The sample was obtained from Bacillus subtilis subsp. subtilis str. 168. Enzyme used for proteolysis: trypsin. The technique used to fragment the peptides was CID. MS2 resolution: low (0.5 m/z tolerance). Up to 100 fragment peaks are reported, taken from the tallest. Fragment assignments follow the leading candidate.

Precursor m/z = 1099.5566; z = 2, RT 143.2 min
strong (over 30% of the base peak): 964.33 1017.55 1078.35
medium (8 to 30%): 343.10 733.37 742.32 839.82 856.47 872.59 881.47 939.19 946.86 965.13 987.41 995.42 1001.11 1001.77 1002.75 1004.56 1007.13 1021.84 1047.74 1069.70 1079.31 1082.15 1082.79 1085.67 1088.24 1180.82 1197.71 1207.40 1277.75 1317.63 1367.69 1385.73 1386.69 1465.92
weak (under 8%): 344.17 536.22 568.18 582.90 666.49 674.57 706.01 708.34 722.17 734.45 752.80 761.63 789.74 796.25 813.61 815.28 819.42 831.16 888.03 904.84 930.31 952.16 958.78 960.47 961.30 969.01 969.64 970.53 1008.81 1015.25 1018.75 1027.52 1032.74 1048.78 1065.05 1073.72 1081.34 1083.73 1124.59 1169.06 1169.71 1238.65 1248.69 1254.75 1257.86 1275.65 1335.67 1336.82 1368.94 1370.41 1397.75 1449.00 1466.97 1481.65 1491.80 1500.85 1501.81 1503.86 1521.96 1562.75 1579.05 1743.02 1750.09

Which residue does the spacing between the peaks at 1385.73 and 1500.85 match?
The peaks are 115.12 apart, matching aspartate (D) with residue mass 115.03.

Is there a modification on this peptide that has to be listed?
Yes, list carbamylation on the N-terminus.

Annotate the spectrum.
* 733.37 = y6
* 1001.77 = y9 +GPN
* 1385.73 = y12 +ERV
* 1500.85 = y13 +D
* 1743.02 = y15 +NK
* 964.33 = y17^2 +AL
* 1021.84 = y18^2 +D
* 343.10 = b3 +(carb)-IDA
* 813.61 = b7
* 1197.71 = b10 +ERV
* 1254.75 = b11 +G
* 1465.92 = b13 +PN
* 1562.75 = b14 +P
* 839.82 = b15^2 +D
* 1238.65 = y11-18
* 1367.69 = y12-18
* 1169.71 = a10
* 1386.69 = y12 13C
* 1466.97 = b13 13C
* 1501.81 = y13 13C

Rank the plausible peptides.
(carb)-IDALNKDERVGPNPDELLF
Certainty: 0.85
Lower-ranked matches: something else (0.15)

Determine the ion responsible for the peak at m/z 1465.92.
The peak at m/z 1465.92 is the ion b13, which here means the first 13 residues (IDALNKDERVGPN), charge 1+.

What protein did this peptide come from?
Glyoxal reductase (yvgN, O32210), residues 258 to 276.

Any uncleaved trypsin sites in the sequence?
2 missed: after K6 and R9.